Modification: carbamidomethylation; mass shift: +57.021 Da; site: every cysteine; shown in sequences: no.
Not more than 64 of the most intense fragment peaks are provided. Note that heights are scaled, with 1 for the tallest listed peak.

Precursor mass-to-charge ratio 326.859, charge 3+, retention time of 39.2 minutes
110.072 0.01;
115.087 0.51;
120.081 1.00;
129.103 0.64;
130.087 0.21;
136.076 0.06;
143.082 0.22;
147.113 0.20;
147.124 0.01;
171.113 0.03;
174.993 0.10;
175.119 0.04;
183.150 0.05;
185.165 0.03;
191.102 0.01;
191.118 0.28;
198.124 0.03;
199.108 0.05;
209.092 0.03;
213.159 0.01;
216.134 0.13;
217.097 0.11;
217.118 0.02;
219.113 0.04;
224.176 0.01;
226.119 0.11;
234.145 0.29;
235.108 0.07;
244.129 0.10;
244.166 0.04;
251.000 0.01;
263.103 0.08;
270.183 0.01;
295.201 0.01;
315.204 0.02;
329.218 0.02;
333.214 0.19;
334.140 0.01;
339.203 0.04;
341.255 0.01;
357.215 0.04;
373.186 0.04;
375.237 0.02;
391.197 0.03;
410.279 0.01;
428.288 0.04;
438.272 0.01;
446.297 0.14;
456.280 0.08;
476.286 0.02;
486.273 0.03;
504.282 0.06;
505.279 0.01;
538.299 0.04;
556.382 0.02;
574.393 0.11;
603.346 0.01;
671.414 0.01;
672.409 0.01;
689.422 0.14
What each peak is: y(1) 147.113, y(2) 234.145, y(3) 333.214, y(4) 446.297, y(5) 574.393, y(6) 689.422, b(1) 143.082, y(1)-H2O 129.103, y(1)-NH3 130.087, y(2)-H2O 216.134, y(2)-NH3 217.118, y(3)-H2O 315.204, y(4)-H2O 428.288, y(5)-H2O 556.382, y(6)-H2O 671.414, a(1) 115.087, internal-IV-CO 185.165, internal-IV 213.159, internal-FD-CO 235.108, internal-DK 244.129, internal-FD 263.103, internal-KIV 341.255, internal-DKI 357.215, internal-FDK 391.197, internal-DKIV 456.280, internal-FDKI 504.282, imm(F) 120.081
Sequence: (+43.01)-VFDKIVSK
Match confidence: 99%
Other possibilities: none
Modifications: carbamylation on the N-terminus
Monoisotopic mass: 977.5546 Da
Share of listed intensity explained: 77%
Protein: Secretogranin-3 (SCG3, Q8WXD2)
Protein positions: 167-174
Protein's organism: Homo sapiens
Order not shown by the fragments: none

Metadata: Sampled organism(s): Homo sapiens. Ions fragmented via HCD.